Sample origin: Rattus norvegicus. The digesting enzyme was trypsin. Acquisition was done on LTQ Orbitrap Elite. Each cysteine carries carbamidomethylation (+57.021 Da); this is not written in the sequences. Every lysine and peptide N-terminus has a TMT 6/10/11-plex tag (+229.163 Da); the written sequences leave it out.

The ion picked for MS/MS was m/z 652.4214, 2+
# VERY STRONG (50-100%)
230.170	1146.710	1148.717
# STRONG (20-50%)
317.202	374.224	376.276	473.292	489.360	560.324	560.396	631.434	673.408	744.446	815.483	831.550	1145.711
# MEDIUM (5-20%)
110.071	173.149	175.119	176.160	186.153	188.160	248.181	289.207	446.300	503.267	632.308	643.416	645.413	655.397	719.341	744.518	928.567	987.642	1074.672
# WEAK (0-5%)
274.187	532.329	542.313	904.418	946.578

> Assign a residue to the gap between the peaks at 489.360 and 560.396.
The step is 71.036; alanine (A) has residue mass 71.037 and matches it.

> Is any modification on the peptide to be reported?
No modification to report.

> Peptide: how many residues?
The peptide is 9 residues long.

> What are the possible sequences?
SGVSLAALK
P(correct): 99%

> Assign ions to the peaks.
230.170: intact tag, 376.276: y1, 744.446: b6, 560.324: b4, 815.483: b7, 631.434: y4, 473.292: b3, 560.396: y3, 673.408: b5, 831.550: y6, 489.360: y2, 374.224: b2, 317.202: b1, 928.567: b8, 645.413: a5, 744.518: y5, 643.416: prec-H2O(2+), 987.642: y8, 289.207: a1, 655.397: b5-H2O, 532.329: a4, 542.313: b4-H2O

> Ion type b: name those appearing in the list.
b1, b2, b3, b4, b5, b6, b7 and b8.

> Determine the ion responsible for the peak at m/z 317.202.
Peak at m/z 317.202, assigned b1: the first residue (S), charge 1+.

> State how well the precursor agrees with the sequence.
Calc. m/z 652.4211, error +0.4 ppm.

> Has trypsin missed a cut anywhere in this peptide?
Count: 0.